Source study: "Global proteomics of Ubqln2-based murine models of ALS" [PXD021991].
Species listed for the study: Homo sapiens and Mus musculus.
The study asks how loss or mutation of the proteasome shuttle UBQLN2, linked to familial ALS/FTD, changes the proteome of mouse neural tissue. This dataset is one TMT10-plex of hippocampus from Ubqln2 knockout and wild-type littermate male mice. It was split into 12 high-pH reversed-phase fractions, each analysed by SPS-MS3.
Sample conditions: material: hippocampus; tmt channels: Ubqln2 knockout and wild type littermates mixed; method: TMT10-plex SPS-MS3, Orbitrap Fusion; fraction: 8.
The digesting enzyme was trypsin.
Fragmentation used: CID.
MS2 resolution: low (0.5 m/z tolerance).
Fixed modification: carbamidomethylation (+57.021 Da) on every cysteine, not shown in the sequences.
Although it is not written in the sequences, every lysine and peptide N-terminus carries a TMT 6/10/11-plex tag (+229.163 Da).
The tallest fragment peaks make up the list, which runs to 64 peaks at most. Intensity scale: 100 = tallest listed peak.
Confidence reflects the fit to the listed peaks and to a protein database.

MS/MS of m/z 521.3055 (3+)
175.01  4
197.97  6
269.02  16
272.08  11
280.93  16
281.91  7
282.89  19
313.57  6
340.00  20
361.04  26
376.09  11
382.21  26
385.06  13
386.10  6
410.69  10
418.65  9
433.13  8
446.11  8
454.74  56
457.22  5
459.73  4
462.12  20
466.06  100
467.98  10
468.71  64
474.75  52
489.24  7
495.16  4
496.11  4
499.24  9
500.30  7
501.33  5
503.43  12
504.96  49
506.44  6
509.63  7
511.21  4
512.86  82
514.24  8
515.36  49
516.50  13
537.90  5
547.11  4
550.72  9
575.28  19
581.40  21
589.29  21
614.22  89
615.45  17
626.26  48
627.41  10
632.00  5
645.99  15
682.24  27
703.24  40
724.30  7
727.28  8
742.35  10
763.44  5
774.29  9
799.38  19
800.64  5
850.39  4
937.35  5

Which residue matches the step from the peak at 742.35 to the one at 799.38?
The match is glycine (G): gap 57.03, residue mass 57.02.

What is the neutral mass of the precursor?
The expression (m/z − 1.00728) × 3 evaluates to 1560.895 Da.

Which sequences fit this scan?
* GVLDQGHIQLPR, 99%

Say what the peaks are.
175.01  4 [y(1)]
197.97  6 [none]
269.02  16 [none]
272.08  11 [y(2)]
280.93  16 [none]
281.91  7 [none]
282.89  19 [none]
313.57  6 [y(5) 2+]
340.00  20 [none]
361.04  26 [none]
376.09  11 [none]
382.21  26 [y(6) 2+]
385.06  13 [y(3)]
386.10  6 [none]
410.69  10 [y(7) 2+]
418.65  9 [none]
433.13  8 [none]
446.11  8 [none]
454.74  56 [none]
457.22  5 [none]
459.73  4 [none]
462.12  20 [none]
466.06  100 [none]
467.98  10 [none]
468.71  64 [b(7) 2+]
474.75  52 [y(8) 2+]
489.24  7 [none]
495.16  4 [y(4)-H2O]
496.11  4 [none]
499.24  9 [b(3)]
500.30  7 [none]
501.33  5 [none]
503.43  12 [none]
504.96  49 [none]
506.44  6 [none]
509.63  7 [none]
511.21  4 [none]
512.86  82 [y(4)]
514.24  8 [none]
515.36  49 [precursor-H2O 3+]
516.50  13 [none]
537.90  5 [none]
547.11  4 [none]
550.72  9 [none]
575.28  19 [none]
581.40  21 [none]
589.29  21 [b(9) 2+ or y(10) 2+]
614.22  89 [b(4)]
615.45  17 [none]
626.26  48 [y(5)]
627.41  10 [y(5) isotope]
632.00  5 [none]
645.99  15 [b(10) 2+]
682.24  27 [none]
703.24  40 [none]
724.30  7 [b(5)-H2O]
727.28  8 [none]
742.35  10 [b(5)]
763.44  5 [y(6)]
774.29  9 [none]
799.38  19 [b(6)]
800.64  5 [none]
850.39  4 [none]
937.35  5 [none]

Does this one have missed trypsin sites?
Zero.

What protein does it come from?
Trinucleotide repeat-containing gene 6C protein (Tnrc6c, Q3UHC0, Mus musculus), residues 425 to 436.